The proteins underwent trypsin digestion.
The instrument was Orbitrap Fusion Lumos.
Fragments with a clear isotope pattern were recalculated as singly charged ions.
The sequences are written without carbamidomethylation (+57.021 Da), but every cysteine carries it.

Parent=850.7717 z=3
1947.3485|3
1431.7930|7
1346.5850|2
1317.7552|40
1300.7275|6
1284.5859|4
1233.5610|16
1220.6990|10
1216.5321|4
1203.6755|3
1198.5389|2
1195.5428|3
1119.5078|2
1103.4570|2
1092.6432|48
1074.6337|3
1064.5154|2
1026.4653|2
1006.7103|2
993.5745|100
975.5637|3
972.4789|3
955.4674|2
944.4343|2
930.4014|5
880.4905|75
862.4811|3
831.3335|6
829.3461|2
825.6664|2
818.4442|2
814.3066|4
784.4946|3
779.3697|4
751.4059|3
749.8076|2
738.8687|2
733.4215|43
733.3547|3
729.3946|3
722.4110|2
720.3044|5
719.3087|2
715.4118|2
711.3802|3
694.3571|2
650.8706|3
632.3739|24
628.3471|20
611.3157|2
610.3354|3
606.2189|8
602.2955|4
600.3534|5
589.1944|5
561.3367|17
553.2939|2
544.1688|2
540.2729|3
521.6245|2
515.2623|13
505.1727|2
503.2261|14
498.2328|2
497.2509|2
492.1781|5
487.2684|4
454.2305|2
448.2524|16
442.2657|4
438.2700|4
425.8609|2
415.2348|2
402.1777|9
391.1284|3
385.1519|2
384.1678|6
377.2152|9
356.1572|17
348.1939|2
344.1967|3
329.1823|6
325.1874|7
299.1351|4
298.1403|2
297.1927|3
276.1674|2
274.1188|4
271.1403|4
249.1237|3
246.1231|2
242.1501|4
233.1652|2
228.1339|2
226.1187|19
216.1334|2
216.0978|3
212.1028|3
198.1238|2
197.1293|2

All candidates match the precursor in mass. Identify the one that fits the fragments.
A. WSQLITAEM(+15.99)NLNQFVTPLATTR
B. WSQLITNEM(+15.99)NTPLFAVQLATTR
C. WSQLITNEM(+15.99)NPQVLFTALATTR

C - WSQLITNEM(+15.99)NPQVLFTALATTR.

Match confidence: 99%
Peaks accounted for:
m/z 198.1238: PQ-CO internal
m/z 212.1028: NP internal
m/z 216.0978: SQ internal
m/z 226.1187: PQ internal
m/z 228.1339: QV internal
m/z 242.1501: QL internal
m/z 246.1231: a_2
m/z 249.1237: FT internal
m/z 274.1188: b_2
m/z 276.1674: y_2
m/z 325.1874: PQV internal
m/z 329.1823: SQL internal
m/z 377.2152: y_3
m/z 384.1678: b_3-H2O
m/z 385.1519: b_3-NH3
m/z 391.1284: NEM(+15.99) internal
m/z 402.1777: b_3
m/z 438.2700: PQVL internal
m/z 442.2657: SQLI internal
m/z 448.2524: y_4
m/z 487.2684: a_4
m/z 492.1781: TNEM(+15.99) internal
m/z 497.2509: b_4-H2O
m/z 498.2328: b_4-NH3
m/z 505.1727: NEM(+15.99)N internal
m/z 515.2623: b_4
m/z 561.3367: y_5
m/z 600.3534: a_5
m/z 610.3354: b_5-H2O
m/z 611.3157: b_5-NH3
m/z 628.3471: b_5
m/z 632.3739: y_6
m/z 650.8706: y_12-NH3++
m/z 711.3802: b_6-H2O
m/z 715.4118: y_7-H2O
m/z 729.3946: b_6
m/z 733.4215: y_7
m/z 862.4811: y_8-H2O
m/z 880.4905: y_8
m/z 972.4789: b_8
m/z 975.5637: y_9-H2O
m/z 993.5745: y_9
m/z 1074.6337: y_10-H2O
m/z 1092.6432: y_10
m/z 1119.5078: b_9
m/z 1203.6755: y_11-NH3
m/z 1216.5321: b_10-NH3
m/z 1220.6990: y_11
m/z 1233.5610: b_10
m/z 1300.7275: y_12-NH3
m/z 1317.7552: y_12
m/z 1431.7930: y_13